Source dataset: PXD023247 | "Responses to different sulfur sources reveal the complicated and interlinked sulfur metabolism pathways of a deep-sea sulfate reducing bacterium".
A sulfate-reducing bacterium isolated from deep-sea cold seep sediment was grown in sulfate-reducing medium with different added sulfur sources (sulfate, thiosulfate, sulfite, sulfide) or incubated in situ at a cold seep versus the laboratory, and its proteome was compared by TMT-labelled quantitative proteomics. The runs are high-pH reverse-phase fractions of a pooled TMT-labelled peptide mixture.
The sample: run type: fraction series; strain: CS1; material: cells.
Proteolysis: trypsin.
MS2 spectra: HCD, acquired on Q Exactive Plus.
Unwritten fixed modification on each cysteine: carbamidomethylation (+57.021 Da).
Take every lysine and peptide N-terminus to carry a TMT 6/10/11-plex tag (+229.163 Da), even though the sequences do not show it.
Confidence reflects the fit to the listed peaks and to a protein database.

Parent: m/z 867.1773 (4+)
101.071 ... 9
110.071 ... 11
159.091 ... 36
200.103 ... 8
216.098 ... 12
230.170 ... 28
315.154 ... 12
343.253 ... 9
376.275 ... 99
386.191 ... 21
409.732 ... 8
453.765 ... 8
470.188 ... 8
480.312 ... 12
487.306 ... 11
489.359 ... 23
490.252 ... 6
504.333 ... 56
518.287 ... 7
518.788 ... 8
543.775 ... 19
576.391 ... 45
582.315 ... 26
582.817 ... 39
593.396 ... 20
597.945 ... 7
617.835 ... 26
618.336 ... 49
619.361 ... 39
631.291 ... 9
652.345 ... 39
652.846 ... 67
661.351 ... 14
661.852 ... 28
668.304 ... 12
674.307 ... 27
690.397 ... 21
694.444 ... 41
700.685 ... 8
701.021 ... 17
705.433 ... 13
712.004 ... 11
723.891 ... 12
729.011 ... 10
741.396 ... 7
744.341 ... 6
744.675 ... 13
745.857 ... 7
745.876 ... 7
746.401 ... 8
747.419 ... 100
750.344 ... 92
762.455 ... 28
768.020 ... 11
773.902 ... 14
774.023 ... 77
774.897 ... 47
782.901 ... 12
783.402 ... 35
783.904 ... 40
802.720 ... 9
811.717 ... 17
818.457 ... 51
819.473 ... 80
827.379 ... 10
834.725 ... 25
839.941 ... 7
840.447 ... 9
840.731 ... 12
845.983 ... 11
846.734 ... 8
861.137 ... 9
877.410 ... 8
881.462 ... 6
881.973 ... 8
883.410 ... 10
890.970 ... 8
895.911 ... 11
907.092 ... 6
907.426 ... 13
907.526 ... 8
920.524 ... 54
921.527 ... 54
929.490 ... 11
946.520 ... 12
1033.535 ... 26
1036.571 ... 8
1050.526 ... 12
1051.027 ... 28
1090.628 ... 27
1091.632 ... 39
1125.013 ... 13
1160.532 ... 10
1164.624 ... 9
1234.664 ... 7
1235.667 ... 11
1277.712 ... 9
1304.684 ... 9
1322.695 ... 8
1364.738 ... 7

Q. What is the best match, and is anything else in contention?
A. MEPLRDDM[+15.9949]WAYHTELDALSQAGADQK (99%)

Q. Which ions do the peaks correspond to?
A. y5 747.419, y1 376.275, b16^3 750.344, b17^3 774.023, y2 504.333, y6 818.457, y3 619.361, imm(W) 159.091, cleaved tag 230.170, b14^3 674.307, y4 690.397, b7^2 543.775, b18^3 811.717, b21^3+i 907.426, b16^2 1125.013, y7 946.520, b19^3 840.731, b15^3 712.004, y7-NH3 929.490, b12^2 895.911, y2-NH3 487.306, imm(H) 110.071, b20^3 883.410, b11^2 827.379, b17^2 1160.532, b13^3 631.291, imm(Q) 101.071, y6^2 409.732, internal AGA 200.103, b10^2 745.857, b2 490.252, b21^3 907.092
Likely co-fragmented peptide: LHITPDEQASWGLTGGESLK [z=3] - b2 480.312, y2 489.359, y3 576.391, b3 593.396, b4 694.444, y4 705.433, y5 762.455, y6 819.473, y7 920.524, y9 1090.628, b9 1234.664